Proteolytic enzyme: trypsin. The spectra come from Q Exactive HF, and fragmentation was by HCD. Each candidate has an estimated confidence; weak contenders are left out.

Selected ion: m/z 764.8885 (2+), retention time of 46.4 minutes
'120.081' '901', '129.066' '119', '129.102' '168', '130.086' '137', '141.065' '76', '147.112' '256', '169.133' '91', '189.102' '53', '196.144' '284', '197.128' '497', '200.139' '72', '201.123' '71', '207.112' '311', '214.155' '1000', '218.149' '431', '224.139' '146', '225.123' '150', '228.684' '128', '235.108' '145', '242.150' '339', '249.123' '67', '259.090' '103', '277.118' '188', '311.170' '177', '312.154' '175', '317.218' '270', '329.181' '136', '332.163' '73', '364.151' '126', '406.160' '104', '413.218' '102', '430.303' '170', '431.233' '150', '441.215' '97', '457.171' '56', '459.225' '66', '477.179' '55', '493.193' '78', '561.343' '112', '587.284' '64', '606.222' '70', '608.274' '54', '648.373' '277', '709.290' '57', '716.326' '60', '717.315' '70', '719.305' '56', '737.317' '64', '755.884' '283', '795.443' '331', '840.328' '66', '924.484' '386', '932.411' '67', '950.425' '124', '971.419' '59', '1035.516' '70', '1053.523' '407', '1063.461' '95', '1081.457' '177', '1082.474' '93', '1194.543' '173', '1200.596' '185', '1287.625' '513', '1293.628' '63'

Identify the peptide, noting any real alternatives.
  QLSFEEFSMLVAK, 99%

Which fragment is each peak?
imm. F 120.081, y1-H2O 129.102, y1-NH3 130.086, y1 147.112, y2-H2O 200.139, y2-NH3 201.123, internal SF-CO 207.112, a2 214.155, y2 218.149, b2-H2O 224.139, b2-NH3 225.123, internal SF 235.108, b2 242.150, internal FE-CO 249.123, internal EE 259.090, internal FE 277.118, b3-H2O 311.170, b3-NH3 312.154, y3 317.218, b3 329.181, internal SML 332.163, internal SFE 364.151, internal FEE 406.160, y4 430.303, internal SMLV 431.233, b4-NH3 459.225, internal SFEE 493.193, y5 561.343, b5-H2O 587.284, y6 648.373, b6-H2O 716.326, precursor-H2O(2+) 755.884, y7 795.443, y8 924.484, b8-H2O 950.425, y9-H2O 1035.516, y9 1053.523, b9-H2O 1081.457, b10-H2O 1194.543, y10 1200.596, y11 1287.625

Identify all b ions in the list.
b2 and b3.

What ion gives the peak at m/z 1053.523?
The signal at m/z 1053.523 is annotated y9: the last 9 residues (EEFSMLVAK), charge 1+.